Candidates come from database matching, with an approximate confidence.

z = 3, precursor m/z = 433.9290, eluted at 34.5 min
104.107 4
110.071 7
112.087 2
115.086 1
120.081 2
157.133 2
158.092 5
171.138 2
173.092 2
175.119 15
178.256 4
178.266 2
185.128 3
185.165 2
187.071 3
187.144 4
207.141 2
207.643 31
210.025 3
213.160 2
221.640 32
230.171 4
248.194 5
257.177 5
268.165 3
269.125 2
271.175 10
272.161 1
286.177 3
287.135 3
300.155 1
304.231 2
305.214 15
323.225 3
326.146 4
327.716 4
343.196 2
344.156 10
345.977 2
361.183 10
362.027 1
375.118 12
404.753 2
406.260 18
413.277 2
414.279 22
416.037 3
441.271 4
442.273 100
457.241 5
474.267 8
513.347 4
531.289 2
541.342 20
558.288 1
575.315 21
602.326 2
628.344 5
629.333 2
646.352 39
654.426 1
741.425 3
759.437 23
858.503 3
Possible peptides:
#1 [TMTpro]-HVLATLGER, 0.99
Modifications: a TMTpro tag on the N-terminus | Calculated monoisotopic mass: 1298.7631 Da | Mass error: +1.6 ppm | Matched intensity: 75% | Bond coverage: 7 of 8 | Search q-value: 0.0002 | Protein match: Myosin light chain 3 (Myl3, P09542) | Residues: 164-172 | Observed mass: 1298.765 Da
Peak assignments: imm H = 110.071 | imm R-NH3 = 112.087 | LA-CO internal = 157.133 | y1-NH3 = 158.092 | AT internal = 173.092 | y1 = 175.119 | LA internal = 185.128 | VL-CO internal = 185.165 | GE internal = 187.071 | VL internal = 213.160 | b1^2 = 221.640 | LAT-H2O internal = 268.165 | b2^2 = 271.175 | TLG internal = 272.161 | LAT internal = 286.177 | y2-NH3 = 287.135 | LGE internal = 300.155 | intact tag = 305.214 | b3^2 = 327.716 | ATLG internal = 343.196 | y3-NH3 = 344.156 | y3 = 361.183 | b5-H2O^2 = 404.753 | a1 = 414.279 | b1 = 442.273 | y4-NH3 = 457.241 | y4 = 474.267 | a2 = 513.347 | b2 = 541.342 | y5-NH3 = 558.288 | y5 = 575.315 | y6-H2O = 628.344 | y6 = 646.352 | b3 = 654.426 | y7-H2O = 741.425 | y7 = 759.437 | y8 = 858.503

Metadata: Taxon: Mus musculus. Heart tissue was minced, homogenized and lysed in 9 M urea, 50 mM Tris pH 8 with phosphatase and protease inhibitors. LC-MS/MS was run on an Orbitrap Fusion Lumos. Conditions of this sample: material: heart. Proteolytic enzyme: trypsin. Instrument and fragmentation method: Orbitrap Fusion Lumos, HCD.